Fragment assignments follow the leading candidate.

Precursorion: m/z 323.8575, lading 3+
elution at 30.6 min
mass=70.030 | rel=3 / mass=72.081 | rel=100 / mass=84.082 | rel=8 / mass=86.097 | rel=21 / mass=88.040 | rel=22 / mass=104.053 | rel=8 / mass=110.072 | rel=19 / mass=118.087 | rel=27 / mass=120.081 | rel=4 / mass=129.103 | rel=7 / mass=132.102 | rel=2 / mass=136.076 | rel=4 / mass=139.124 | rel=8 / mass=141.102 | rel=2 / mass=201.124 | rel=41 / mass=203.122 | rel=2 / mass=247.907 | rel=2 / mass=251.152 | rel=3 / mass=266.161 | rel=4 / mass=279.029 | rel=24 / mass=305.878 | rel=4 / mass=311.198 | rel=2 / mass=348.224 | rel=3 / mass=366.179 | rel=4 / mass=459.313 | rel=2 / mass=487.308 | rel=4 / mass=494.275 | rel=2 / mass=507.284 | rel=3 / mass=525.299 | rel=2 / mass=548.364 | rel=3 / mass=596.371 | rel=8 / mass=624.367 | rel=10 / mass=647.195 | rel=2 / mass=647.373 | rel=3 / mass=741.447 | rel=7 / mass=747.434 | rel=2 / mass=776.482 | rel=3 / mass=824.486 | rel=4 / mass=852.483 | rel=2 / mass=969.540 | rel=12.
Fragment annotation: 118.087 [y1 +V], 741.447 [y6], 366.179 [b3 +DIH], 494.275 [b4 +K], 852.483 [b7 +KMV], 88.040 [a1], 201.124 [a2], 824.486 [a7], 251.152 [internal-IH], 266.161 [internal-HK], 487.308 [internal-KKMV], 525.299 [internal-HKKM], 72.081 [imm. V], 84.082 [imm. K-NH3], 86.097 [imm. L/I], 104.053 [imm. M], 110.072 [imm. H]
Assignment: DIHKKMVV
Confidence: 0.98
Next best: nothing close
Molecular formula: C43H76N12O11S
Mass error: +3.0 ppm
Explained intensity: 70%
Bonds covered: 4 of 7
Organism: Homo sapiens

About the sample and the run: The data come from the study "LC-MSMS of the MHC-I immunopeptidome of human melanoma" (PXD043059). The sample comes from Homo sapiens. Conditions of this sample: extract: MHC class I immunoprecipitated peptides. Prep note: protease digestion skipped. Instrument = orbitrap.